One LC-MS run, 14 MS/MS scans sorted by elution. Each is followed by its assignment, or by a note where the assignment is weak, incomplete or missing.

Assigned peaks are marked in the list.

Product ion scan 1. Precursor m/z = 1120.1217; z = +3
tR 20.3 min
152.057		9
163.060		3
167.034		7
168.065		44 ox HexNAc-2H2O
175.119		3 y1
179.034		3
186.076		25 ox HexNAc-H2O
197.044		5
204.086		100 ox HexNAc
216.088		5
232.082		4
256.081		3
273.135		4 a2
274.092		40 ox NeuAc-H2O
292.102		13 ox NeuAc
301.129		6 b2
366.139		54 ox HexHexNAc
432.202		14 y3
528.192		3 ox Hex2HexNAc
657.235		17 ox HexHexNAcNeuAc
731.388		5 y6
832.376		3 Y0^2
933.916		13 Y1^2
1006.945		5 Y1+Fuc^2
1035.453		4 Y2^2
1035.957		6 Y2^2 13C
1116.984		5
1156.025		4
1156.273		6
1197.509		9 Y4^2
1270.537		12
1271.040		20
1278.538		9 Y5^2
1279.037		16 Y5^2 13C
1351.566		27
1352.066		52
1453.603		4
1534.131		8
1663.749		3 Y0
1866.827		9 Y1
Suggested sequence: HYTN(HexNAc3Hex4Fuc1NeuAc1)SSQDVTVPC(cam)R
How sure: 90%

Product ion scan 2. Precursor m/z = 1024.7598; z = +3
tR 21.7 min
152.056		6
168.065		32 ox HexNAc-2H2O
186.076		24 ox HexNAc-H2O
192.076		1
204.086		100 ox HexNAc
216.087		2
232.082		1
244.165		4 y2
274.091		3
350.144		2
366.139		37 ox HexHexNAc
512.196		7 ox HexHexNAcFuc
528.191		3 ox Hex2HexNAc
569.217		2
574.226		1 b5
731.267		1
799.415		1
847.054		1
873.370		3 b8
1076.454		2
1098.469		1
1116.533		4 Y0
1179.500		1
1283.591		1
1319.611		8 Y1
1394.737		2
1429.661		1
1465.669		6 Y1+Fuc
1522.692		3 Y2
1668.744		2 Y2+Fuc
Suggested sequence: NEC(cam)GILADPK carrying about 1956 Da of N-glycan of unsettled composition
How sure: 90%

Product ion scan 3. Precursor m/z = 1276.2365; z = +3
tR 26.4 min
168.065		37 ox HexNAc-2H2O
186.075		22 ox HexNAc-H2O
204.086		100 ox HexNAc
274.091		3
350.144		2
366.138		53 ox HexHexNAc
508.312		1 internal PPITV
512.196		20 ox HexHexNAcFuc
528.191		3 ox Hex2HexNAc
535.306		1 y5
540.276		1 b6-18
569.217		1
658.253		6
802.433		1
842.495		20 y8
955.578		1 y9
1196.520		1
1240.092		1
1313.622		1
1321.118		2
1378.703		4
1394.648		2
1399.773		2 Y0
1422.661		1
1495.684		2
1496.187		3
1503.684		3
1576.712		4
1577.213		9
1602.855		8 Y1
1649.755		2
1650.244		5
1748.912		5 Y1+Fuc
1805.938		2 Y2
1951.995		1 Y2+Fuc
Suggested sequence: ASNATLPPITVTSK, glycosylated (about 2426 Da of glycan, composition uncertain), taking the precursor as the M+1 isotope peak
How sure: 90%

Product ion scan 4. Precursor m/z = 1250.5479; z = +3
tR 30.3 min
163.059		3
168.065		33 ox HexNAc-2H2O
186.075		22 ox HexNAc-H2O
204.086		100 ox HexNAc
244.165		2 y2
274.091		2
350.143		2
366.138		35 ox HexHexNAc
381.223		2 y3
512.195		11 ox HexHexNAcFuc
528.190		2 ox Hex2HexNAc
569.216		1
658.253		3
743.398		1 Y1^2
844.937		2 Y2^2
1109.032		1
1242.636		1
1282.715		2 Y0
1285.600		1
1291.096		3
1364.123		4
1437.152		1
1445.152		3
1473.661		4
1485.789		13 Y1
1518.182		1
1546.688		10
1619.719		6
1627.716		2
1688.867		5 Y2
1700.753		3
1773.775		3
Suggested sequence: AEFNITLIHPK, glycosylated (about 2467 Da of glycan, composition uncertain)
How sure: 90%

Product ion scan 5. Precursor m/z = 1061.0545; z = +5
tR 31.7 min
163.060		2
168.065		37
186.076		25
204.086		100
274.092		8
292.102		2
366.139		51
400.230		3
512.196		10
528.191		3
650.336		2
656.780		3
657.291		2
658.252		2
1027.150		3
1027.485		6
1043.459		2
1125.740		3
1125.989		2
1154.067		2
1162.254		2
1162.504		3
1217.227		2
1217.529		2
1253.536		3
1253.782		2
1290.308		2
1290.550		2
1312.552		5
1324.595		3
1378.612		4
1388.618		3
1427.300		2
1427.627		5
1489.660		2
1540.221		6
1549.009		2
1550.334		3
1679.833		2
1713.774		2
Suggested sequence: no reliable match

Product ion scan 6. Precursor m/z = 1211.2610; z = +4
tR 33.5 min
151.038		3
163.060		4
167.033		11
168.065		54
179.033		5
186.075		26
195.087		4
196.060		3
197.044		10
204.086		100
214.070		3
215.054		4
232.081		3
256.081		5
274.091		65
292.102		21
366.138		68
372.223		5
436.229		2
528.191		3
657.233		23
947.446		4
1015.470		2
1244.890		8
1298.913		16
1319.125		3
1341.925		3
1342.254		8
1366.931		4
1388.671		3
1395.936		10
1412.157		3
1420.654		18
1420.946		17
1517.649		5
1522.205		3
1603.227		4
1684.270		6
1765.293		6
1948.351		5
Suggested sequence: unidentified

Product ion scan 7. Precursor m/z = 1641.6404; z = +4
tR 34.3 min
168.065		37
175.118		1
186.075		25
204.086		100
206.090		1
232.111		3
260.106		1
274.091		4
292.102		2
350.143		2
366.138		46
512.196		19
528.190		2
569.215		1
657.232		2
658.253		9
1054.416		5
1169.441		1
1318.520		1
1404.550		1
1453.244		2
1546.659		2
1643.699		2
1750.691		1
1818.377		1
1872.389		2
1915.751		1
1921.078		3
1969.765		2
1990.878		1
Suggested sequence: no reliable match

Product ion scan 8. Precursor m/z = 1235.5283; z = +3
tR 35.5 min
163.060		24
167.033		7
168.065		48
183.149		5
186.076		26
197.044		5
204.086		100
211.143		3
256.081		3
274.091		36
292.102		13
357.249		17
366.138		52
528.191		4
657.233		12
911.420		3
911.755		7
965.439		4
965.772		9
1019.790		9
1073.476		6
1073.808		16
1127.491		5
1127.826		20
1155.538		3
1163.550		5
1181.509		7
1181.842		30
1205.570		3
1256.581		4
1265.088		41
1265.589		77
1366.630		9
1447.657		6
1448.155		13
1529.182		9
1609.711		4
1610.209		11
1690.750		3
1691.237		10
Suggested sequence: no peptide assigned

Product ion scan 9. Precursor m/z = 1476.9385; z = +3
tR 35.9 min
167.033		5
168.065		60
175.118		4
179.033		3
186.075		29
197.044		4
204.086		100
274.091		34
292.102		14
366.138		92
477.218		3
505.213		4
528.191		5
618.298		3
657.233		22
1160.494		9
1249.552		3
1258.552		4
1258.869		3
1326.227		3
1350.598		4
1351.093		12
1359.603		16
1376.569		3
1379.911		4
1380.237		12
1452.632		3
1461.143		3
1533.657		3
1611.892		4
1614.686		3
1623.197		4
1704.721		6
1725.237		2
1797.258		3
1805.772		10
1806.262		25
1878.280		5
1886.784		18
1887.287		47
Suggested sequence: no reliable match

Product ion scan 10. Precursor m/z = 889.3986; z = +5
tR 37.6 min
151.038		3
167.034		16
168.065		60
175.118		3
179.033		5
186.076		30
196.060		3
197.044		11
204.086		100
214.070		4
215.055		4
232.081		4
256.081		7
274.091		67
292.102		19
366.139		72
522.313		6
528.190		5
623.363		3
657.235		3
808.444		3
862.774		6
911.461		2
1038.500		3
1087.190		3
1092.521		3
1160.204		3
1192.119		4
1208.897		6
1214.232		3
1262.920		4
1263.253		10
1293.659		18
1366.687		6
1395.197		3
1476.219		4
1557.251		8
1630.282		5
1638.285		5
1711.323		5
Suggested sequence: no reliable match

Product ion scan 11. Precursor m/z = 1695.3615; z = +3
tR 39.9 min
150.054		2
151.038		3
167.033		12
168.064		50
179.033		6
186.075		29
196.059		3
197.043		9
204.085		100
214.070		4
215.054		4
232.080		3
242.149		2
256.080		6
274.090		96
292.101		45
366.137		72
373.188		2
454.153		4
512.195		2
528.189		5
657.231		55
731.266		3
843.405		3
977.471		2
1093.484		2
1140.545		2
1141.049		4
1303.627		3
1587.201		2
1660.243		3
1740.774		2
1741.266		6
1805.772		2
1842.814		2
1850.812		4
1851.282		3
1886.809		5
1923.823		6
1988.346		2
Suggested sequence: not identified

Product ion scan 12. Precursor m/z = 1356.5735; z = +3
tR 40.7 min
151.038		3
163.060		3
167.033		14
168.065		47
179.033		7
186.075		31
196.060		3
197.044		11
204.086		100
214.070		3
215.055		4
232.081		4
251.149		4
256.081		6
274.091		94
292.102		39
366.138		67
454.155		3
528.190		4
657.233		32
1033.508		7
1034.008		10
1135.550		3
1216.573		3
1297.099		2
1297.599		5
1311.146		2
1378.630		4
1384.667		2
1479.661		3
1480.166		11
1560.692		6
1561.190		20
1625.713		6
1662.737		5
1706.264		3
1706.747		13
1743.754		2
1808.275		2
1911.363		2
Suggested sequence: none found

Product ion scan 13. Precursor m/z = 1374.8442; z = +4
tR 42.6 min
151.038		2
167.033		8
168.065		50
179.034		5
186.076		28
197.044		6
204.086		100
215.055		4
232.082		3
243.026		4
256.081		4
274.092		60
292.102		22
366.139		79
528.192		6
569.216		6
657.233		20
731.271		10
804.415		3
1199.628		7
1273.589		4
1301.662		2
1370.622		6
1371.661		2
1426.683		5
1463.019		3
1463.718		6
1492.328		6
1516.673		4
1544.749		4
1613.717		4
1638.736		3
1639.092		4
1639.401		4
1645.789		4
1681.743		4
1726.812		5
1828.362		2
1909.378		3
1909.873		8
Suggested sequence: no peptide assigned

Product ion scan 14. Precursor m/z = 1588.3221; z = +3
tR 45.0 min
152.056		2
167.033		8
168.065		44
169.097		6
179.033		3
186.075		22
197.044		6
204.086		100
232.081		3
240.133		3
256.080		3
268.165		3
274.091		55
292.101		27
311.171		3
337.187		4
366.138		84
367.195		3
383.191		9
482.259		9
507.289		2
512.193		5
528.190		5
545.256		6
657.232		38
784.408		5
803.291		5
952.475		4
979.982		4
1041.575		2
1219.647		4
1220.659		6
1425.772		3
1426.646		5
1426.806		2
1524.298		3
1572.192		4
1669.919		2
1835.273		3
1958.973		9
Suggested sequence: no reliable match

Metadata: The proteins were cleaved with trypsin. The technique used to fragment the peptides was HCD.